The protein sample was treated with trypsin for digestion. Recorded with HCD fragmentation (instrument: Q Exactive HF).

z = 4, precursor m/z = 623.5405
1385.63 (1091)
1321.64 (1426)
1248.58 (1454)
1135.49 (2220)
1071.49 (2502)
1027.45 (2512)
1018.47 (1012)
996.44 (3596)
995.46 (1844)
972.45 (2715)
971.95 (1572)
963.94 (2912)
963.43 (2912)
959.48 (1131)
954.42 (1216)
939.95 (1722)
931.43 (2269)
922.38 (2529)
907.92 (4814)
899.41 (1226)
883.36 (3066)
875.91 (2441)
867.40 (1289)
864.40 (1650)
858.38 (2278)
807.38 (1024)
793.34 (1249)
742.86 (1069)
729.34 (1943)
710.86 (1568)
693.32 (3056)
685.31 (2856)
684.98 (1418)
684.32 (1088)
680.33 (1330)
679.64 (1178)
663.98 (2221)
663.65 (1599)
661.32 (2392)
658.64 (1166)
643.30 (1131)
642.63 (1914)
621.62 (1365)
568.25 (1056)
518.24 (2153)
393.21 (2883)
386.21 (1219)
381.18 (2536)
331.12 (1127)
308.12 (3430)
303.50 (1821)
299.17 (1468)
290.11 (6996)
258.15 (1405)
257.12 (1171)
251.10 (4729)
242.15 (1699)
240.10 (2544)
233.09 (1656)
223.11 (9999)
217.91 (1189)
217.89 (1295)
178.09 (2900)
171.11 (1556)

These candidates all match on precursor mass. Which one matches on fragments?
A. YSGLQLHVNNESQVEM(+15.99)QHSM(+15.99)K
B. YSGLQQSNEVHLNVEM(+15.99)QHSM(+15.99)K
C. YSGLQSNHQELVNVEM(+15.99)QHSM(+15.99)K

It's B: YSGLQQSNEVHLNVEM(+15.99)QHSM(+15.99)K. Counting the matched b and y ions gives 7 for A, 16 for B and 9 for C.

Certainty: 0.99
Annotation:
ion	m/z
y3	381.18
y4	518.24
y6	793.34
y7	922.38
y9	1135.49
y9^2	568.25
y10	1248.58
y11	1385.63
y11^2	693.32
y12^2	742.86
y13^2	807.38
y14^2	864.40
y15^2	907.92
y16^2	971.95
b2	251.10
b3	308.12
y6-CH4SO	729.34
y7-CH4SO	858.38
y9-CH4SO	1071.49
y11-CH4SO	1321.64
y11-CH4SO^2	661.32
y11-H2O^2	684.32
y12-CH4SO^2	710.86
y15-CH4SO^2	875.91
y15-NH3^2	899.41
y16-CH4SO^2	939.95
y16-NH3^2	963.43
y17-NH3^2	1027.45
b2-H2O	233.09
b3-H2O	290.11
a2	223.11
int GL	171.11
int LQ	242.15
int QQ	257.12
int SGL	258.15
int SNE	331.12
int SGLQ	386.21
y16^2 iso1	972.45